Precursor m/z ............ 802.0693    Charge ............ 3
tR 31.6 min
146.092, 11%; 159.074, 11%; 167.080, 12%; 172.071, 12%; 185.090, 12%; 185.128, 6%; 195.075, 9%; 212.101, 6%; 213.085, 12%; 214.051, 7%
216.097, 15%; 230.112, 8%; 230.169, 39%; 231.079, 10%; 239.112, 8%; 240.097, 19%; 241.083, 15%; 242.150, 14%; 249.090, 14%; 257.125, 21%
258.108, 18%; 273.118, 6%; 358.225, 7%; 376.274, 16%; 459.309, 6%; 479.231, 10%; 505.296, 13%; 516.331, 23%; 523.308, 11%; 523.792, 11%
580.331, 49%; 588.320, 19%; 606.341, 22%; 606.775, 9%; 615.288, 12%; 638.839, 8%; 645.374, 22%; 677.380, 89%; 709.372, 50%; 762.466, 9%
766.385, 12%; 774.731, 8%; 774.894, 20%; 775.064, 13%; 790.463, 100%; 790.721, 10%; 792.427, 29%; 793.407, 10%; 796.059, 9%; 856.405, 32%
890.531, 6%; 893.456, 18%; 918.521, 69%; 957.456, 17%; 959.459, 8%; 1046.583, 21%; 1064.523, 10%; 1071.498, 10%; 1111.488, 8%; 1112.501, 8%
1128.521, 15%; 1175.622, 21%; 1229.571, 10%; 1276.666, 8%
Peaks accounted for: 376.274 y1+, 523.308 y2+, 580.331 y3+, 709.372 y4+, 856.405 y5+, 957.456 y6+, 479.231 y6++, 1071.498 y7+, 1128.521 y8+, 1229.571 y9+, 615.288 y9++, 358.225 b1+, 505.296 b2+, 606.341 b3+, 677.380 b4+, 790.463 b5+, 918.521 b6+, 1046.583 b7+, 1175.622 b8+, 1276.666 b9+, 459.309 y2-CH4SO+, 516.331 y3-CH4SO+, 645.374 y4-CH4SO+, 893.456 y6-CH4SO+, 1064.523 y8-CH4SO+, 1111.488 y8-NH3+, 606.775 y9-NH3++, 762.466 a5+, 890.531 a6+, 796.059 prec-H2O+++, 159.074 TG internal, 172.071 GN internal, 185.128 AL internal, 216.097 NT internal, 230.112 QE-CO internal, 231.079 TM[+15.9949]-H2O internal, 240.097 QE-H2O internal, 242.150 LQ internal, 249.090 TM[+15.9949] internal, 257.125 QQ internal, 258.108 QE internal, 273.118 TGN internal, 230.169 intact tag, 1112.501 y8-NH3+ isotope
Interpretation: [+229.1629]-QFTALQQETGNTM[+15.9949]EGM[+15.9949]K[+229.1629]
ID confidence: 0.99
PTMs: a TMT 6/10/11-plex tag on the N-terminus, oxidation on M13, oxidation on M16 and a TMT 6/10/11-plex tag on K17
Calculated mass: 2403.1816 Da
Share of listed intensity explained: 79%
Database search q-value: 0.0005
Protein match: ADP,ATP carrier protein (HaLaN_20826, A0A699ZQ05)
Precursor neutral mass: 2403.186 Da

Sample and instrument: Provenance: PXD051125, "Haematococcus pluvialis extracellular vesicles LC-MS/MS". Experimental condition: organism: Haematococcus pluvialis; material: extracellular vesicles from culture medium; treatment: high light (350 µmol/m2/s) and sodium acetate (45 mM) stress; extract: exosome protein extraction kit, tryptic peptides; method: TMT labelling, HPLC fractionation, LC-MS/MS. Cleaved with trypsin.